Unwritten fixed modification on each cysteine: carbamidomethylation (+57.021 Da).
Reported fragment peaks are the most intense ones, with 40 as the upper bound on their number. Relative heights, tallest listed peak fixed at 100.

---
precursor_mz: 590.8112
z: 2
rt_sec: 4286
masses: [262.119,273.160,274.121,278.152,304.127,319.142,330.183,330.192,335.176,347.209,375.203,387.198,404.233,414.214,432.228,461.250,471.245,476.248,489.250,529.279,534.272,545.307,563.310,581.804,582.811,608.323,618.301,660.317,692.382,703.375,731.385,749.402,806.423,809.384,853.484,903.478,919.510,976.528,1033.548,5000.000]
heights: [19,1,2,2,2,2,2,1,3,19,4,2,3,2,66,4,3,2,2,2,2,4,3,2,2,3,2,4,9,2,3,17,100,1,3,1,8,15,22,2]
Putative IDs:
* FGGIGGFLPGMK | confident, 99%
Monoisotopic mass: 1179.6111 Da; Matched intensity: 88%; Bonds covered: 10 of 11; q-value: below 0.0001; Observed mass: 1179.608 Da; Stretches of unproven order: M11-K12
Peak assignments: 262.119 b3, 278.152 y2, 335.176 y3, 347.209 a4, 375.203 b4, 404.233 a5, 414.214 b5-H2O, 432.228 b5, 461.250 a6, 489.250 b6, 545.307 y5, 581.804 prec-H2O++, 618.301 b7-H2O, 692.382 y6, 731.385 b8-H2O, 749.402 b8, 806.423 y8, 903.478 b10, 919.510 y9, 976.528 y10, 1033.548 y11

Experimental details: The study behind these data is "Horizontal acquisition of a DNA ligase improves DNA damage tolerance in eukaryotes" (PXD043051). Taxonomy: Adineta vaga. Sample details: material: whole animal soluble protein extract. Proteolysis: trypsin. Acquisition instrument: timsTOF Pro.